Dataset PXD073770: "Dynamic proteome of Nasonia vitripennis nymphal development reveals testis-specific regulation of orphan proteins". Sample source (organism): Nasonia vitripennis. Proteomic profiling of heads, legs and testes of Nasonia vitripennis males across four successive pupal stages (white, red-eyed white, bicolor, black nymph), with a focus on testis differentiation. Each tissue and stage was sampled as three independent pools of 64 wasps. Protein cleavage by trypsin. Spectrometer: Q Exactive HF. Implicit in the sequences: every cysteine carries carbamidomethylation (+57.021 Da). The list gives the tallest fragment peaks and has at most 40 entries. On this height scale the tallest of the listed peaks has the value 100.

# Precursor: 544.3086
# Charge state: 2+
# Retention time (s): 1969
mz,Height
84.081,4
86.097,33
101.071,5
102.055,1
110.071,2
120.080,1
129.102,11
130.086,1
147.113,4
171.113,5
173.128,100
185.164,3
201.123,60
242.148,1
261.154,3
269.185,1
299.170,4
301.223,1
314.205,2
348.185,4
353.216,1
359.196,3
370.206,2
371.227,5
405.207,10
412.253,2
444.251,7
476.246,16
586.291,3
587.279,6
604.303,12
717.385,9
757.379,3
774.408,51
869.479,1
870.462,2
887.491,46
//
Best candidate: TVIGLQAGSNK
Posterior probability: 0.99
Modified residues: none
Molecular formula: C46H82N14O16
Explained intensity: 98%
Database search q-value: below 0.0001
Residues the ladder does not order: T1-V2
Annotated peaks: y_1 = 147.113, y_2 = 261.154, y_3 = 348.185, y_4 = 405.207, y_5 = 476.246, y_6 = 604.303, y_7 = 717.385, y_7++ = 359.196, y_8 = 774.408, y_9 = 887.491, y_9++ = 444.251, b_2 = 201.123, b_3 = 314.205, b_4 = 371.227, y_1-H2O = 129.102, y_1-NH3 = 130.086, y_6-H2O = 586.291, y_6-NH3 = 587.279, y_8-NH3 = 757.379, y_9-H2O = 869.479, y_9-NH3 = 870.462, b_4-H2O = 353.216, a_2 = 173.128, internal IG = 171.113, internal LQ = 242.148, internal GLQ = 299.170, internal GLQA = 370.206, internal IGLQ = 412.253, imm. K-NH3 = 84.081, imm. L/I = 86.097, imm. Q = 101.071